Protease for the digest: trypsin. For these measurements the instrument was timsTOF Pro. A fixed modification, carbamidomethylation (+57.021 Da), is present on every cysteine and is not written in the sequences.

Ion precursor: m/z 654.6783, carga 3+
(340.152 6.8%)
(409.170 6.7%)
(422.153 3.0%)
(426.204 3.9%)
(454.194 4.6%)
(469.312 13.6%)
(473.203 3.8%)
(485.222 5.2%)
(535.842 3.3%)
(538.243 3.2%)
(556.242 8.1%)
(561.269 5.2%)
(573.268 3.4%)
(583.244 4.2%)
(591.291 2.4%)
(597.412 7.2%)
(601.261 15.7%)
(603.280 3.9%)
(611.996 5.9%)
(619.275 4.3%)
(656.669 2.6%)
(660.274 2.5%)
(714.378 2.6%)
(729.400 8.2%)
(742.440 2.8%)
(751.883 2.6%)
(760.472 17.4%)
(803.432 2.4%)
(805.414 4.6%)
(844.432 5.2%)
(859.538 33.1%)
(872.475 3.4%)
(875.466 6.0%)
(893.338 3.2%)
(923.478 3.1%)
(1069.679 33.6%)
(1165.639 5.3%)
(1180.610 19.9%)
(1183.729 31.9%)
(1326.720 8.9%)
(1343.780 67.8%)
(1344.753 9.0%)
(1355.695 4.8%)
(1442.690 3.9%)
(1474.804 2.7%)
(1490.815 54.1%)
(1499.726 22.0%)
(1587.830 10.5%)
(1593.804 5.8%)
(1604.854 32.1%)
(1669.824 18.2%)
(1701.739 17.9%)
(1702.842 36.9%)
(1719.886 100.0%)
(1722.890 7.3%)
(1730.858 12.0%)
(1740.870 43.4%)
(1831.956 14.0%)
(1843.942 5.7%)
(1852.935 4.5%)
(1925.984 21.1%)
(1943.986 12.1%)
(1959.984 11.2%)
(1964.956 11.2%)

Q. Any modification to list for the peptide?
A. Nope.

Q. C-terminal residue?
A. K (lysine).

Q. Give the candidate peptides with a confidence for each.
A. ELDNFCNPIVYKPKPK (very high)

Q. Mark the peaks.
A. 340.15 is b3-18, 454.19 is b4-18, 469.31 is y4, 597.41 is y5, 601.26 is b5-18, 619.28 is b5, 760.47 is y6, 859.54 is y7, 893.34 is b7, 1069.68 is y9, 1183.73 is y10, 1326.72 is y11-17, 1490.82 is y12, 1587.83 is y13-17, 1604.85 is y13, 1702.84 is y14-17, 1719.89 is y14